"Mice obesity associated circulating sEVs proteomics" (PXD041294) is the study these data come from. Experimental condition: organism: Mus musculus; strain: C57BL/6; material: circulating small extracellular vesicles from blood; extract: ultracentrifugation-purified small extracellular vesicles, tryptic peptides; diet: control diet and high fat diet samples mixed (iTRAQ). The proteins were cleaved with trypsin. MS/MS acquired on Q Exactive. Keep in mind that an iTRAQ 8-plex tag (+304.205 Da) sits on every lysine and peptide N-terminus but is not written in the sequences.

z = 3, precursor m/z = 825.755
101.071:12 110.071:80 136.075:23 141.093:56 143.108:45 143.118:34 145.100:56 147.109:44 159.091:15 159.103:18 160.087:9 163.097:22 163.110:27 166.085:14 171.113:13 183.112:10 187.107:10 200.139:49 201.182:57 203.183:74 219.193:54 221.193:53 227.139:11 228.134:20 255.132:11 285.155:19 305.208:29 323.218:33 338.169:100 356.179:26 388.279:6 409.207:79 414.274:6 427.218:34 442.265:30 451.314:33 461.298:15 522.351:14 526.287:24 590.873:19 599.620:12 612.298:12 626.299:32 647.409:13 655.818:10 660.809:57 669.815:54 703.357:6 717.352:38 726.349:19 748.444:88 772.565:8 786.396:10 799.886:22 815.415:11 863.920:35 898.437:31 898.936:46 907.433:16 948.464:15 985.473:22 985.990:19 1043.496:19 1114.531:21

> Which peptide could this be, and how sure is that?
#1 HSLGDNDAHSIFQSVGINIF | 99%

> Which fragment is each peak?
166.085: y1, 442.265: b1, 1043.496: b7, 1114.531: b8, 626.299: b9^2, 669.815: b10^2, 726.349: b11^2, 799.886: b12^2, 863.920: b13^2, 907.433: b14^2, 985.473: b16^2, 660.809: b10-H2O^2, 717.352: b11-H2O^2, 898.437: b14-H2O^2, 898.936: b14-NH3^2, 948.464: b15-NH3^2, 414.274: a1, 285.155: internal GIN, 101.071: imm. Q, 110.071: imm. H, 305.208: whole tag

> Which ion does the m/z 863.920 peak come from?
The peak at m/z 863.920 comes from b13^2, that is, the first 13 residues (HSLGDNDAHSIFQ), charge 2+.

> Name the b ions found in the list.
b1, b7, b8, b9, b10, b11, b12, b13, b14 and b16.

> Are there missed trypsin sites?
Zero.

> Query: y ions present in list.
y1.